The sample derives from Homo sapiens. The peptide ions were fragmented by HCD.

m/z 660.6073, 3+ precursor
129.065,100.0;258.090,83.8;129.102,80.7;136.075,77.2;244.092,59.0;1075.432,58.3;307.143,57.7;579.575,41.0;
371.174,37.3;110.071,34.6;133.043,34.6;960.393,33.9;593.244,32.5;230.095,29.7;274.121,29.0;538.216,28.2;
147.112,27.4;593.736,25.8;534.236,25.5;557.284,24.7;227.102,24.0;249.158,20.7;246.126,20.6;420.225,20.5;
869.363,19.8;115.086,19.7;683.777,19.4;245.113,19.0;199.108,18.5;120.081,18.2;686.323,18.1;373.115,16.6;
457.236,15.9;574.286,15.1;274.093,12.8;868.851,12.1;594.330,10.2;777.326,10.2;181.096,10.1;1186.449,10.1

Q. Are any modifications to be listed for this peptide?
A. Yes, this peptide has carbamidomethylation on C5, deamidation on N9, carbamidomethylation on C12 and carbamidomethylation on C16.

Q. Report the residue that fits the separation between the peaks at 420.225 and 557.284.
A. Observed difference: 137.059. Matching residue: histidine (H). Residue mass: 137.059.

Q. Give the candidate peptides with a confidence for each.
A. GADPC[Carbamidomethyl]LYQN[Deamidated]GGC[Carbamidomethyl]EHIC[Carbamidomethyl]K (very strong)

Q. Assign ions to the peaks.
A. {"147.112": "y1+", "307.143": "y2+", "420.225": "y3+", "557.284": "y4+", "686.323": "y5+", "960.393": "y8+", "1075.432": "y9+", "538.216": "y9++", "683.777": "y11++", "868.851": "y14++", "579.575": "y14+++", "129.065": "b2+", "244.092": "b3+", "777.326": "b7+", "129.102": "y1-H2O+", "1186.449": "y10-NH3+", "593.244": "y10-H2O++", "593.736": "y10-NH3++", "230.095": "internal-PC[Carbamidomethyl]-CO", "246.126": "internal-C[Carbamidomethyl]L-CO", "258.090": "internal-PC[Carbamidomethyl]", "274.121": "internal-C[Carbamidomethyl]L", "371.174": "internal-PC[Carbamidomethyl]L", "373.115": "internal-DPC[Carbamidomethyl]", "534.236": "internal-PC[Carbamidomethyl]LY", "110.071": "Imm-H", "133.043": "Imm-C(cam)", "136.075": "Imm-Y"}